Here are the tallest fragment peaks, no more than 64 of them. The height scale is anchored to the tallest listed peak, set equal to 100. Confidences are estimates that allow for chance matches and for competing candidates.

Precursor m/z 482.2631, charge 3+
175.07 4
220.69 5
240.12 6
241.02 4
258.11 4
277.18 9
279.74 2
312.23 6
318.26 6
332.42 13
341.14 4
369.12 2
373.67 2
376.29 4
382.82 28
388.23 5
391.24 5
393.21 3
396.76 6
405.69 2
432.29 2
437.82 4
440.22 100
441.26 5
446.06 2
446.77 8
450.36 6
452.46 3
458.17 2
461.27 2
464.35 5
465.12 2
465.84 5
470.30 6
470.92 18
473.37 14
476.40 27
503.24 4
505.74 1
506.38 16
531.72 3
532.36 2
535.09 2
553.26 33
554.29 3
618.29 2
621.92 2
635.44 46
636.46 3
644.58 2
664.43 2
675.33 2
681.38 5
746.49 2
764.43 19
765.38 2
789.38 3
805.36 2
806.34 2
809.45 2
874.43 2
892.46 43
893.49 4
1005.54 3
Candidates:
* (tmt)-YLEEQIGAHR (99%)
Mods: a TMT 6/10/11-plex tag on the N-terminus
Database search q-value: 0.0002
Source protein: Histone-lysine N-methyltransferase 2C (KMT2C, Q8NEZ4)
Neutral mass: 1443.767 Da
Fragment matches: y1 = 175.07; y4^2 = 220.69; y5^2 = 277.18; y2 = 312.23; y6^2 = 341.14; b4^2 = 382.82; b1 = 393.21; y7^2 = 405.69; y4 = 440.22; y4 isotope = 441.26; b5^2 = 446.77; y8^2 = 470.30; parent-18^3 = 476.40; b6^2 = 503.24; b2 = 506.38; y5 = 553.26; y5 isotope = 554.29; b3 = 635.44; b3 isotope = 636.46; y6 = 681.38; b4 = 764.43; b4 isotope = 765.38; b5-18 = 874.43; b5 = 892.46; b5 isotope = 893.49; b6 = 1005.54

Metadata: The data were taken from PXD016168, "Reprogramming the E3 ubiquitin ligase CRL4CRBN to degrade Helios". Derived from Homo sapiens. Recorded for this sample: run type: fraction series; strain: Jurkat; material: cells; health: T-cell acute lymphoblastic leukemia cell line; time: 4 hours; tmt channels: vehicle (DMSO) x3, ALV1 1 µM, ALV2 1 µM; fraction: 7. Digestion of the proteins employed trypsin. The fragmentation method was CID, and the measurements were made on Orbitrap Fusion Lumos. Expect fragment mass errors of up to 0.5 m/z.